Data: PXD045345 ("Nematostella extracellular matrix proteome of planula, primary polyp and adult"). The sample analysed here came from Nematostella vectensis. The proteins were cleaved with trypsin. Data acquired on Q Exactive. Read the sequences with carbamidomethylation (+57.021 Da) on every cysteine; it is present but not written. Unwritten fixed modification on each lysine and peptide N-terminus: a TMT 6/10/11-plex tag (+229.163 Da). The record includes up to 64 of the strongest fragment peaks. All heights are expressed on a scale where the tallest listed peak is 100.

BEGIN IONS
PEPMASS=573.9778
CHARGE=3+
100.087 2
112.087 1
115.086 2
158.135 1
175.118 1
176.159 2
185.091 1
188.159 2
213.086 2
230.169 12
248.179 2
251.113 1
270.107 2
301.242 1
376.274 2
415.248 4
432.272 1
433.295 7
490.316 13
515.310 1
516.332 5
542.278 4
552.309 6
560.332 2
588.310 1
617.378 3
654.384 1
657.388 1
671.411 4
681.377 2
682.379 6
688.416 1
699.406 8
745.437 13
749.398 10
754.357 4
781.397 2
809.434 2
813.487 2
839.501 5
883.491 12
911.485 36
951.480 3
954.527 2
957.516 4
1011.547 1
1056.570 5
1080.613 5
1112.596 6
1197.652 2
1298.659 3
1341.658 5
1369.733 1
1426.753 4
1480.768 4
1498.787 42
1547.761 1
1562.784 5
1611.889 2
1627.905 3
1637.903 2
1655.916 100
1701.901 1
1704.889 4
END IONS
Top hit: GGAQRPN[+0.9840]GATM[+15.9949]GK (confidence 98%)
Chemical formula: C65[13C]8H124N20[15N]2O23S
Precursor mass error: -1.4 ppm
Matched intensity: 32%
Bond coverage: 6 of 12
Source protein: small monomeric GTPase (NEMVEDRAFT_v1g158216, A7RG79)
Protein positions: 6-18
Observed mass: 1718.912 Da
Annotation:
m/z 112.087: imm R-NH3
m/z 230.169: cleaved tag
m/z 376.274: y_1+
m/z 415.248: b_3+
m/z 433.295: y_2+
m/z 516.332: y_3-CH4SO+
m/z 617.378: y_4-CH4SO+
m/z 671.411: a_5+
m/z 681.377: y_4+
m/z 682.379: b_5-NH3+
m/z 688.416: y_5-CH4SO+
m/z 699.406: b_5+
m/z 745.437: y_6-CH4SO+
m/z 809.434: y_6+
m/z 883.491: a_7+
m/z 911.485: b_7+
m/z 951.480: b_8-NH3+
m/z 957.516: y_8-CH4SO+
m/z 1369.733: y_12-CH4SO+